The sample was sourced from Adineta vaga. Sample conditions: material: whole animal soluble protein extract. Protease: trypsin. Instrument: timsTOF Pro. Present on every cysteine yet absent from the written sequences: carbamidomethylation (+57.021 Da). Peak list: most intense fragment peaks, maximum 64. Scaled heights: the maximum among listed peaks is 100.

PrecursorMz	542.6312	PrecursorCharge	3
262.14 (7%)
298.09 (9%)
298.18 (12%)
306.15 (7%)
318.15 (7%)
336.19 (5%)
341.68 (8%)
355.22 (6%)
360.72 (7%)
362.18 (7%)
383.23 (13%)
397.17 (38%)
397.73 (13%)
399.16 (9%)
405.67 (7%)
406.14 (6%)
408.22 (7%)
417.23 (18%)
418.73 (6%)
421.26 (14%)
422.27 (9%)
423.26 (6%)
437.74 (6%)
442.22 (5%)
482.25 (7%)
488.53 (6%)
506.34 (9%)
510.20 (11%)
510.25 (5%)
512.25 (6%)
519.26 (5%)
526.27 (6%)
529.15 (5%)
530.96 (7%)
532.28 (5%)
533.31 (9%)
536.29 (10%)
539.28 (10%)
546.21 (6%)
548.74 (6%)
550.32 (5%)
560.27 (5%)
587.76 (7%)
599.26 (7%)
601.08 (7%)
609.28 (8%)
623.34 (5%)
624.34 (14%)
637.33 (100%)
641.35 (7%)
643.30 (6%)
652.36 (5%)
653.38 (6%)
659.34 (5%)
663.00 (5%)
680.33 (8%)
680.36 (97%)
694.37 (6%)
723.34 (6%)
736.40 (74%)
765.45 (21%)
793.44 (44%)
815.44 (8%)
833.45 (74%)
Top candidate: VCHLLGIPVTDFVR
P(correct): 99%
Competing matches: none
Molecular formula: C74H120N20O19S; Precursor error: -2.6 ppm; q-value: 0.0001; Residues whose order the peaks leave open: V1-H3, F12-R14
Fragment annotation:
y3	421.26
y4	536.29
y5	637.33
y6	736.40
y7	833.45
y7^2+	417.23
b3	397.17
b4	510.25
b5	623.34
b6	680.36
b7	793.44
y4-NH3	519.26
y7-H2O	815.44
y7-H2O^2+	408.22
a4	482.25
a6	652.36
a7	765.45
internal-PVT	298.18
internal-PVTDF	560.27
internal-PVTDFV	659.34